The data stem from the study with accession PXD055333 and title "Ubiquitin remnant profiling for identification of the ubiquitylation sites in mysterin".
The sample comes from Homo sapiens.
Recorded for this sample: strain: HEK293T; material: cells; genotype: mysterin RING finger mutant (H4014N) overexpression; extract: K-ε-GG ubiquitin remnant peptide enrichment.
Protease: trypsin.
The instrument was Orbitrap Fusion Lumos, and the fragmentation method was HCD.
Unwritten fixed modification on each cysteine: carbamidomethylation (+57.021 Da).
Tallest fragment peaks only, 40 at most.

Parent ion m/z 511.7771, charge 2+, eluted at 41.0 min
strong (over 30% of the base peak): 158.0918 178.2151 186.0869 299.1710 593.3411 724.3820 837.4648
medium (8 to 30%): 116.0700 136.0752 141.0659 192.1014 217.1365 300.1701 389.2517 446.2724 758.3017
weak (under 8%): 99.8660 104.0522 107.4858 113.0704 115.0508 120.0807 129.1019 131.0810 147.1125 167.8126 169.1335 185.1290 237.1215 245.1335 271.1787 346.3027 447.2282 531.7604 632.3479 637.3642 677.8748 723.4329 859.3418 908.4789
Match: NAIMFGK(+114.04)K (98%)
Chemical formula: C45H75N13O12S; Cleavages seen: 6 of 7; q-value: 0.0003; Protein: FACT complex subunit SPT16 (SUPT16H, Q9Y5B9); Species: Homo sapiens
Fragment matches: 724.3820 (y5) | 186.0869 (b2) | 593.3411 (y4) | 158.0918 (a2) | 299.1710 (b3) | 837.4648 (y6) | 446.2724 (y3) | 217.1365 (int IM-28) | 389.2517 (y2) | 147.1125 (y1) | 120.0807 (imm. F) | 271.1787 (a3) | 185.1290 (int AI) | 129.1019 (y1-18) | 245.1335 (int IM) | 104.0522 (imm. M)